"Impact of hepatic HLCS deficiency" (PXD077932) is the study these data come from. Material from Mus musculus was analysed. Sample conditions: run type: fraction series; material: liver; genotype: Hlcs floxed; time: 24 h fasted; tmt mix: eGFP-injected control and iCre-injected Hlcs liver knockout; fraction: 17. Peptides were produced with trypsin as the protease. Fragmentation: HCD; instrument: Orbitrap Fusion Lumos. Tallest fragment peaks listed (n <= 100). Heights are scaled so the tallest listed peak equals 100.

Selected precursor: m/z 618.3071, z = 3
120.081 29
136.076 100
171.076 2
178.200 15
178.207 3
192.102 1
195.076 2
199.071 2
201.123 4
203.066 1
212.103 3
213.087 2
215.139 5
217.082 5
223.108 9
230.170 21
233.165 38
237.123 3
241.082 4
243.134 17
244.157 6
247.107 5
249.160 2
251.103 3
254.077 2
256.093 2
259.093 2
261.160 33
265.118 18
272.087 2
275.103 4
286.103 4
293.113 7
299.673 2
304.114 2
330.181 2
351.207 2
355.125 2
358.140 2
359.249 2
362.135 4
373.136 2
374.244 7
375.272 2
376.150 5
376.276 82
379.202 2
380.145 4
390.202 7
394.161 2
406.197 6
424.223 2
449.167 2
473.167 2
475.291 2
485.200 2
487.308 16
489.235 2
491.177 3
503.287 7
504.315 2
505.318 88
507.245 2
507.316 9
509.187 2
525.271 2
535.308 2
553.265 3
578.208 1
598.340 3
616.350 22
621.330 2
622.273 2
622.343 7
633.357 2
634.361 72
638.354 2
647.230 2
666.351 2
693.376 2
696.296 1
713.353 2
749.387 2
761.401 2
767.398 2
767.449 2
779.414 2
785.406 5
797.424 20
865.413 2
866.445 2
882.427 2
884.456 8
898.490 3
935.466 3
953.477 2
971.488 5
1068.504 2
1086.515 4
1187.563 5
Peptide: LFLEYTDSSYEEK[TMT6plex]
P(correct): 0.99
Other contenders: none in contention
Modified residues: a TMT 6/10/11-plex tag on K13; Elemental formula: C82[13C]4H126N15[15N]O29; Mass error: +0.7 ppm; Cleavages seen: 11 of 12; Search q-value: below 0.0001; Protein match: Glutathione S-transferase Mu 7 (Gstm7, Q80W21); Location: 19-31; Taxon: Mus musculus; Neutral mass: 1851.899 Da
Explained peaks: 120.081 immonium F | 136.076 immonium Y | 199.071 int. TD-H2O | 203.066 int. DS | 215.139 int. LE-CO | 217.082 int. TD | 223.108 int. SY-CO | 230.170 intact tag | 233.165 a2 | 237.123 int. YT-CO | 241.082 int. EE-H2O | 243.134 int. LE | 244.157 y2-H2O 2+ | 247.107 int. YT-H2O | 251.103 int. SY | 259.093 int. EE | 261.160 b2 | 265.118 int. YT | 275.103 int. EY-H2O | 286.103 int. TDS-H2O | 293.113 int. EY | 304.114 int. TDS | 359.249 y1-NH3 | 362.135 int. YTD-H2O | 374.244 b3 | 376.150 int. EYT-H2O | 376.276 y1 | 380.145 int. YTD | 390.202 int. FLE | 394.161 int. EYT | 406.197 int. LEY | 475.291 a4 | 487.308 y2-H2O | 503.287 b4 | 505.318 y2 | 507.245 int. LEYT | 509.187 int. EYTD | 553.265 int. FLEY | 616.350 y3-H2O | 634.361 y3 | 638.354 a5 | 666.351 b5 | 749.387 b6-H2O | 767.398 b6 | 779.414 y4-H2O | 797.424 y4 | 866.445 y5-H2O | 882.427 b7 | 884.456 y5 | 953.477 y6-H2O | 971.488 y6 | 1068.504 y7-H2O | 1086.515 y7 | 1187.563 y8